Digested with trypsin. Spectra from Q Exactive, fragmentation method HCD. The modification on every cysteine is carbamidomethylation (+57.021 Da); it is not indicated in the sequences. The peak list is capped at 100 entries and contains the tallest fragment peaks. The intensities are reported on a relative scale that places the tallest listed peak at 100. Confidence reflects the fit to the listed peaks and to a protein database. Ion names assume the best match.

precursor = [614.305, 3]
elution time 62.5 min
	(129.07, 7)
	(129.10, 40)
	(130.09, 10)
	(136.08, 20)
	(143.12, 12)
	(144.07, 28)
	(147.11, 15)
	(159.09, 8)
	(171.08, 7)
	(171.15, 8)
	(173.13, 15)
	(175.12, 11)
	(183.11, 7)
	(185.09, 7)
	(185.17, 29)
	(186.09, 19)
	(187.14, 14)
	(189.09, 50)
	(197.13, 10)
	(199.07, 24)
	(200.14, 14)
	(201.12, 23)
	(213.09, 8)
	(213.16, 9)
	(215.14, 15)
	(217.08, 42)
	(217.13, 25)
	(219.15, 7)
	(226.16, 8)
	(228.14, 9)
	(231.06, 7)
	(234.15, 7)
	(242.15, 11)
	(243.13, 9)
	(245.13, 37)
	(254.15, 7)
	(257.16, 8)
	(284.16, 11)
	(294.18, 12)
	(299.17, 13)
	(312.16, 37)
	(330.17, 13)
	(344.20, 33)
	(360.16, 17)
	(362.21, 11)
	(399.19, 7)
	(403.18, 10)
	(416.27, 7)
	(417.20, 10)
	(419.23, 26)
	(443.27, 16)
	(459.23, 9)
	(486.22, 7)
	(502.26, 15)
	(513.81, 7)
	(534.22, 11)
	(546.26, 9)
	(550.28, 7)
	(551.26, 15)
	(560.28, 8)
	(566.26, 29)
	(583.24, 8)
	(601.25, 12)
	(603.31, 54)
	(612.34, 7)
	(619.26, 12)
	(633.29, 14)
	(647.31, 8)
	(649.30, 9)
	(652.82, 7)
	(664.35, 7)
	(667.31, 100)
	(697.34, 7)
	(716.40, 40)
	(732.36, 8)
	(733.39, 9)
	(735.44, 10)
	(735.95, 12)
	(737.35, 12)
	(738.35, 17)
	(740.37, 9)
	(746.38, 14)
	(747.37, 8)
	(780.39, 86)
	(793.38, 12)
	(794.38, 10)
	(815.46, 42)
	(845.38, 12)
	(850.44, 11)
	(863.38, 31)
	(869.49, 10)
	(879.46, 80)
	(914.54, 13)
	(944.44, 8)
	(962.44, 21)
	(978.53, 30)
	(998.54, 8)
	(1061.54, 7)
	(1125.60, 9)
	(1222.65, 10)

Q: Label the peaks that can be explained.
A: y1 147.11; y3 362.21; y4 419.23; y5 566.26; y6 667.31; y7 780.39; y8 879.46; y9 978.53; y10 1125.60; y11 1222.65; b2 217.08; b3 330.17; b4 417.20; b6 619.26; b8 863.38; b9 962.44; y1-H2O 129.10; y1-NH3 130.09; y2-H2O 257.16; y3-H2O 344.20; y5-CH4SO 502.26; y6-H2O 649.30; y8-CH4SO 815.46; y9-CH4SO 914.54; y11-NH3 2+ 603.31; y14-H2O 2+ 747.37; b2-H2O 199.07; b3-H2O 312.16; b4-H2O 399.19; b5-H2O 486.22; b6-H2O 601.25; b9-H2O 944.44; a2 189.09; int(LS-CO) 173.13; int(LS-H2O) 183.11; int(DP-CO) 185.09; int(VI-CO) 185.17; int(TL-CO) 187.14; int(TL-H2O) 197.13; int(LS) 201.12; int(DP) 213.09; int(VI) 213.16; int(TL) 215.14; int(PF-CO) 217.13; int(PF) 245.13; int(DPF) 360.16; int(LSSD) 403.18; int(PFVV) 443.27; int(DPFV) 459.23

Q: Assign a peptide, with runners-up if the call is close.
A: DTLSSDPFVVITM(ox)GSQK 99%

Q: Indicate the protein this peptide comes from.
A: Protein C2-DOMAIN ABA-RELATED 7 (CAR7, Q9SSL1, Arabidopsis thaliana), residues 22 to 38 (not unique: other genes encoding it, 2).